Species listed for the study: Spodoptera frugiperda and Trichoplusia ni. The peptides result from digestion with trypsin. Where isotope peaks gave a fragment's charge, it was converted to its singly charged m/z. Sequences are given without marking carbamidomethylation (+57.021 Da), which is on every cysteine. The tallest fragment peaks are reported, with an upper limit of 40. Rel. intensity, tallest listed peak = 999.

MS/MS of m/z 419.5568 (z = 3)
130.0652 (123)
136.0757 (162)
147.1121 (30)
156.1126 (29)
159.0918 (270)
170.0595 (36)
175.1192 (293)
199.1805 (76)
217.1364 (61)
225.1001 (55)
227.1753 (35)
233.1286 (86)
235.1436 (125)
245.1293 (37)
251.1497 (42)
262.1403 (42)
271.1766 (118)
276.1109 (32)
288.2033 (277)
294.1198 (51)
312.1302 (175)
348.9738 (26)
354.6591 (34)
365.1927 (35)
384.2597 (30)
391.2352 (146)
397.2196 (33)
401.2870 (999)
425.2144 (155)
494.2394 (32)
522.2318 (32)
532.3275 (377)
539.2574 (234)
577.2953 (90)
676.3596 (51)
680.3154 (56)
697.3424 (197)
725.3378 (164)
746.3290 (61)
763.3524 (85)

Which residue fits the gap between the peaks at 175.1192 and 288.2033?
The gap is 113.0841, which matches leucine or isoleucine (L/I), residue mass 113.0841.

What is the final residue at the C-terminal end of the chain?
Arginine, i.e. R.

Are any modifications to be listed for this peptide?
No modification to report.

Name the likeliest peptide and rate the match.
SSHLNWMIIR (prob. 99%)

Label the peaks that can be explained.
159.0918 imm. W, 175.1192 y1, 199.1805 internal-II-CO, 225.1001 internal-SH, 227.1753 internal-II, 251.1497 internal-HL, 271.1766 y2-NH3, 288.2033 y2, 294.1198 b3-H2O, 312.1302 b3, 354.6591 b6-NH3++, 365.1927 internal-HLN, 384.2597 y3-NH3, 397.2196 a4, 401.2870 y3, 425.2144 b4, 522.2318 b5-NH3, 532.3275 y4, 539.2574 b5, 697.3424 a6, 725.3378 b6

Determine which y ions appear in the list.
y1, y2, y3 and y4.

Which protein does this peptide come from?
Large ribosomal subunit protein eL28 (RpL28, Q962T2, Spodoptera frugiperda), residues 2 to 11; the same sequence is also encoded elsewhere (other genes: 2).

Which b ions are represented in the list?
b3, b4, b5 and b6.